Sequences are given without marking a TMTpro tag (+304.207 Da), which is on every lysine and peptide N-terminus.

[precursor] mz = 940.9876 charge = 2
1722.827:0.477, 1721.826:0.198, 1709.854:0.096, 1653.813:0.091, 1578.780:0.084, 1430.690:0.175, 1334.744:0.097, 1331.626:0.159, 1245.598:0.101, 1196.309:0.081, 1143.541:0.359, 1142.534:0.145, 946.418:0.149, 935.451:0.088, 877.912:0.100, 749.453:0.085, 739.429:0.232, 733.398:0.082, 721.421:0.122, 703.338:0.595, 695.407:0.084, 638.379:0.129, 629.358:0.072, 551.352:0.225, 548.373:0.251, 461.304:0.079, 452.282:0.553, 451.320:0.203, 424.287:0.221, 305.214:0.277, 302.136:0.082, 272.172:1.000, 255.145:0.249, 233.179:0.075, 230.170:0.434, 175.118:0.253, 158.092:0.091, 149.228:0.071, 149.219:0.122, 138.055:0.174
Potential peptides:
  FVSTPVGADGSSAEPR: confident, 99%
Monoisotopic mass: 1879.9600 Da | Mass error: +0.3 ppm | Explained intensity: 52% | Backbone bonds with an ion: 8 of 15 | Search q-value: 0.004 | Protein: Rho GTPase-activating protein 27 (Arhgap27, A2AB59) | Organism: Mus musculus | Observed mass: 1879.961 Da | Order not fixed by the main ion series: P5-V6, G7-D9, G10-E14
Ion assignments:
| m/z | ion |
|---|---|
| 158.092 | y1-NH3 |
| 175.118 | y1 |
| 255.145 | y2-NH3 |
| 272.172 | y2 |
| 305.214 | tag ion |
| 424.287 | a1 |
| 452.282 | b1 |
| 551.352 | b2 |
| 638.379 | b3 |
| 703.338 | y7 |
| 721.421 | b4-H2O |
| 739.429 | b4 |
| 946.418 | y10 |
| 1142.534 | y12 |

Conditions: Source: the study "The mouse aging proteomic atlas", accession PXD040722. Sample origin: Mus musculus. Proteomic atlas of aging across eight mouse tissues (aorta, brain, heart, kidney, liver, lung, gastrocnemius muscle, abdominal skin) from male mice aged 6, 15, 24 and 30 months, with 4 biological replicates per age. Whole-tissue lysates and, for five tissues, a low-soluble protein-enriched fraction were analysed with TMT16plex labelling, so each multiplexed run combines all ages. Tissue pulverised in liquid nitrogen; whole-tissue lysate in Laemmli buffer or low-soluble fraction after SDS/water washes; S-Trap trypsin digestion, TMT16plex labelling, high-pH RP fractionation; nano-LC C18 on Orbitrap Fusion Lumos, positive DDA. The sample: strain: C57BL/6J; genotype: wild type; mixed in run: ages 6, 15, 24 and 30 months. Protein digestion was performed with trypsin. Recorded on Orbitrap Fusion Lumos.